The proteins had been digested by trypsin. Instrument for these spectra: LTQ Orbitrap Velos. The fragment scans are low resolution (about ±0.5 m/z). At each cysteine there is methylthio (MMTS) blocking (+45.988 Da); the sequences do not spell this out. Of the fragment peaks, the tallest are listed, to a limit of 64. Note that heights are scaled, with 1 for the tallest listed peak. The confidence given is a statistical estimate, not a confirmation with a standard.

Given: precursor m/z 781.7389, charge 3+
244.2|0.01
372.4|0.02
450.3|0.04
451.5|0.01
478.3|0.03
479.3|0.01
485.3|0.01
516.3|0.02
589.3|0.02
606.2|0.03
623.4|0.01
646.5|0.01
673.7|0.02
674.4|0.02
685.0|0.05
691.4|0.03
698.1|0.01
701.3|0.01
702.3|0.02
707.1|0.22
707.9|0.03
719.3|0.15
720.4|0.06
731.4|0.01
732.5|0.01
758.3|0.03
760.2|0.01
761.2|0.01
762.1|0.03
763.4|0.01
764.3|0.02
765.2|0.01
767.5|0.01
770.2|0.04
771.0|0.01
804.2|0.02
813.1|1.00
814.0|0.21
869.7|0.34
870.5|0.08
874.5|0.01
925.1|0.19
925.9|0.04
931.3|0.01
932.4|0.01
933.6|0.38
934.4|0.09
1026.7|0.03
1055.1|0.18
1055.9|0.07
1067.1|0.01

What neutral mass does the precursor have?
Neutral mass = 3 × (m/z − 1.00728) = 2342.195 Da.

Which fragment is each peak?
* 707.1 = y12 2+
* 813.1 = y14 2+ +PD
* 869.7 = y15 2+ +I
* 933.6 = y16 2+ +Q
* 1026.7 = y17 2+ +W
* 685.0 = y17 3+
* 1055.1 = y18 2+ +G
* 758.3 = y19 3+ +Y
* 478.3 = b4
* 606.2 = b5 +Q
* 719.3 = b6 +I
* 702.3 = b6-NH3
* 691.4 = a6
* 479.3 = b4 13C
* 720.4 = b6 13C

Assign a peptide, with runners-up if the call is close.
AYGWQIPDPEAIKIDWEAIK (0.99)

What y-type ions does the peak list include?
y12, y14, y15, y16, y17, y18 and y19.

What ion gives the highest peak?
The peak at m/z 813.1 comes from y14 2+, that is, the last 14 residues (PDPEAIKIDWEAIK), charge 2+.

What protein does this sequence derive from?
thioredoxin-disulfide reductase (NADPH) (BEMITA_LOCUS12831, A0A9P0AK61), residues 121 to 140.